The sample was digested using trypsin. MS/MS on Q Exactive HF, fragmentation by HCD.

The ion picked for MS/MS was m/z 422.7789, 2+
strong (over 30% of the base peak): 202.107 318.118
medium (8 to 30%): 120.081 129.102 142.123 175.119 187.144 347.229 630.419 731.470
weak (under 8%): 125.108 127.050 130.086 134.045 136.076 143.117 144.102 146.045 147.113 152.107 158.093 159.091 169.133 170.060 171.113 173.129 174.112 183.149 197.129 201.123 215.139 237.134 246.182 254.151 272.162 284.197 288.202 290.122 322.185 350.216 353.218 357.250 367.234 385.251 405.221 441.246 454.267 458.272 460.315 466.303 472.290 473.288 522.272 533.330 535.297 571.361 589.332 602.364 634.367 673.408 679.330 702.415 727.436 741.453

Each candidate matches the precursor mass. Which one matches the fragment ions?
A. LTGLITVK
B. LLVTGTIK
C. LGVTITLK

(A)

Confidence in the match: 99%
Fragment matches: 630.419 = y6+, 187.144 = a2+, 731.470 = y7+, 129.102 = y1-H2O+, 347.229 = y3+, 147.113 = y1+, 215.139 = b2+, 130.086 = y1-NH3+, 197.129 = b2-H2O+, 367.234 = b4-H2O+, 385.251 = b4+, 272.162 = b3+, 460.315 = y4+, 246.182 = y2+, 254.151 = b3-H2O+, 284.197 = internal GLI, 357.250 = a4+